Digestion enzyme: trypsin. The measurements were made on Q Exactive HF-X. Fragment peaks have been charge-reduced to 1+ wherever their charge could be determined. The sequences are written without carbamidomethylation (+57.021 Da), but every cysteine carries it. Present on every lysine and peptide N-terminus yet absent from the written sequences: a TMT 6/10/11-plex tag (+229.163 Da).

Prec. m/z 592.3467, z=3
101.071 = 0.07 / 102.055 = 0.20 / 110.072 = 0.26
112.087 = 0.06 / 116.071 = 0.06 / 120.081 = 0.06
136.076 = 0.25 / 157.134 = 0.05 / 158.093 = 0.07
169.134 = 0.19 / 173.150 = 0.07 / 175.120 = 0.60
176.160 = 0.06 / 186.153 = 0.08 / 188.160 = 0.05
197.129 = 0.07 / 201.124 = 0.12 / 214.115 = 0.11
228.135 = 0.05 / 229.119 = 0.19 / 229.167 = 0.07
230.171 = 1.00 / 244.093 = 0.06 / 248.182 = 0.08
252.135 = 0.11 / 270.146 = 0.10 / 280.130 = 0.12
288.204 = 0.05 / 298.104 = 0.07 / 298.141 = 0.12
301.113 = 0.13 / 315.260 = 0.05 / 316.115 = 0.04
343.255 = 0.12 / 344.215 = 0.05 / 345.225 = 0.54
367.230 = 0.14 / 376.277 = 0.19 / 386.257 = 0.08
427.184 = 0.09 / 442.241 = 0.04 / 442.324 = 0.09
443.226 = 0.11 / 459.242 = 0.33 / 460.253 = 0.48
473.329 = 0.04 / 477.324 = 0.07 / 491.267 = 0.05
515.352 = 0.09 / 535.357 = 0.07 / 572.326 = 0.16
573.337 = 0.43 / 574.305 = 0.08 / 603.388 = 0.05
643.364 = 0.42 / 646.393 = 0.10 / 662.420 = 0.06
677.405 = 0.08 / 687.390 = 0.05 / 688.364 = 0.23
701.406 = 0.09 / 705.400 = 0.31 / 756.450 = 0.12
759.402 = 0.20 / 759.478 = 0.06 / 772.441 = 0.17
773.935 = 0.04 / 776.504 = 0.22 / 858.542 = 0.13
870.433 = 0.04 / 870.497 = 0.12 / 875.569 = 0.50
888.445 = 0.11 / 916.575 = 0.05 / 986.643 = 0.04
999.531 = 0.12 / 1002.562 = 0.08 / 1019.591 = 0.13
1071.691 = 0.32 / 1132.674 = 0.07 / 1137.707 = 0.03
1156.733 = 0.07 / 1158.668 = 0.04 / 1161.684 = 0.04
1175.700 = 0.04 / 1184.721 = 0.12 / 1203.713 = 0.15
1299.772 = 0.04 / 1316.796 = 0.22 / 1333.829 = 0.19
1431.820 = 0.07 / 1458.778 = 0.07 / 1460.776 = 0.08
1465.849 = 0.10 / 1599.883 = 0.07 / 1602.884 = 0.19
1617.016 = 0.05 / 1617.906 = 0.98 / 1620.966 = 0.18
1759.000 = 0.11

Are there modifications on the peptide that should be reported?
No modifications to list.

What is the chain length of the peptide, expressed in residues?
A total of 11 residues.

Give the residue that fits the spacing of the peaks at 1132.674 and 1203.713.
The observed gap, 71.039, agrees with the residue mass of alanine (A), 71.037.

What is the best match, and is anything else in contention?
1. NDIAINELMKR - confident

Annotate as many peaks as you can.
y1 at 175.12, y4 at 776.50, y6 at 1019.59, y7 at 1132.67, y8 at 1203.71, y9 at 1316.80, y10 at 1431.82, b1 at 344.22, b2 at 459.24, b3 at 572.33, b4 at 643.36, b5 at 756.45, b6 at 870.50, b7 at 999.53, y1-NH3 at 158.09, y2-NH3 at 515.35, y3-NH3 at 646.39, y4-NH3 at 759.48, y6-NH3 at 1002.56, y9-NH3 at 1299.77, imm(E) at 102.06, imm(R-NH3) at 112.09, whole tag at 230.17

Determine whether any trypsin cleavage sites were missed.
1, C-terminal to K10.